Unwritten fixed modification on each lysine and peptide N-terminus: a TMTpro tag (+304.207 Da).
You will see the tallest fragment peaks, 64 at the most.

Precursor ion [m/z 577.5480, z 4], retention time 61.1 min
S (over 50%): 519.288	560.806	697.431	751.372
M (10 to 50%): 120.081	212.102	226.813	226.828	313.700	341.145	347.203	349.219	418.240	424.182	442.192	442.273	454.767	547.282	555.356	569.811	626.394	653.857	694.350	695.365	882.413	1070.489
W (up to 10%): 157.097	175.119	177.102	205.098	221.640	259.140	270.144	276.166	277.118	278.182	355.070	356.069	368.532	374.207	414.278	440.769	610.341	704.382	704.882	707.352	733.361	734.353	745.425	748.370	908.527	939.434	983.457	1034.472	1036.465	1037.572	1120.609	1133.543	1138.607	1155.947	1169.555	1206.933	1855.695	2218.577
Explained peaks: 175.119 is y1 | 276.166 is y2 | 347.203 is y3 | 418.240 is y4 | 547.282 is y5 | 694.350 is y6 | 751.372 is y7 | 882.413 is y8 | 983.457 is y9 | 1070.489 is y10 | 1169.555 is y11 | 442.273 is b1 | 221.640 is b1²⁺ | 555.356 is b2 | 278.182 is b2²⁺ | 626.394 is b3 | 313.700 is b3²⁺ | 697.431 is b4 | 349.219 is b4²⁺ | 908.527 is b6 | 454.767 is b6²⁺ | 1037.572 is b7 | 519.288 is b7²⁺ | 1138.607 is b8 | 569.811 is b8²⁺ | 259.140 is y2-NH3 | 733.361 is y7-H2O | 1120.609 is b8-H2O | 560.806 is b8-H2O²⁺ | 610.341 is b9-H2O²⁺ | 653.857 is b10-H2O²⁺ | 704.382 is b11-H2O²⁺ | 414.278 is a1 | 177.102 is GF-CO internal | 205.098 is GF internal | 212.102 is PN internal | 277.118 is FE internal | 341.145 is PNE internal | 442.192 is PNET internal | 120.081 is Imm-F | 704.882 is b11-H2O²⁺ 13C
Top candidate: HIAAPNETVSTMGFEAATR
Assignment confidence: very strong, 99%
PTMs: only the fixed ones | Chemical formula: C93[13C]7H160N26[15N]2O32S | Error: -0.9 ppm | Matched intensity: 87% | Bond coverage: 17 of 18 | Neutral mass: 2306.163 Da

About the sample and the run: The protease here was trypsin. The mass spectrometer was Orbitrap Fusion Lumos.